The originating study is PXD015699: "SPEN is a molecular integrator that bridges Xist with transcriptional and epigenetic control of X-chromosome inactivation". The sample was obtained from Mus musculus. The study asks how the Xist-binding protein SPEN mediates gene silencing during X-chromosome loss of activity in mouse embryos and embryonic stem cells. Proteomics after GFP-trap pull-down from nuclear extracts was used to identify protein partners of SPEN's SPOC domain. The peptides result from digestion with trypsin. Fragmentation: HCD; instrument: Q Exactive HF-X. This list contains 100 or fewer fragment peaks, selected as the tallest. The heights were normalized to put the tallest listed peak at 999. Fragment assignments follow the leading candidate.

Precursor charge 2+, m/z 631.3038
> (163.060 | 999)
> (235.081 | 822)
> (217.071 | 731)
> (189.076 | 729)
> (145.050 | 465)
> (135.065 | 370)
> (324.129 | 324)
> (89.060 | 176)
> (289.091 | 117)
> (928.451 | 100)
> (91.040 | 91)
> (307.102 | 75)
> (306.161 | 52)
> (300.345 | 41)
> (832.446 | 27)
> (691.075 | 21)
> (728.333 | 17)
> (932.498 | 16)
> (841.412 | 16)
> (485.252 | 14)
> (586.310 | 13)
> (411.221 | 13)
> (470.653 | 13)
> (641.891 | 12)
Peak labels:
| m/z | ion |
|---|---|
| 485.252 | y3 +YFR |
| 728.333 | y5 +QD |
| 841.412 | y6 +L |
| 928.451 | y7 +S |
| 306.161 | a2 |
Rank 1: FWSLQDYFR
Est. probability: 90%
Elemental formula: C62H80N14O15 | Precursor error: +0.2 ppm | Share of listed intensity explained: 4% | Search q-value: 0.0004 | Protein: THO complex subunit 1 (Thoc1, Q8R3N6) | Protein positions: 238-246 | Order taken from the database: F1-W2, Q5-D6, Y7-R9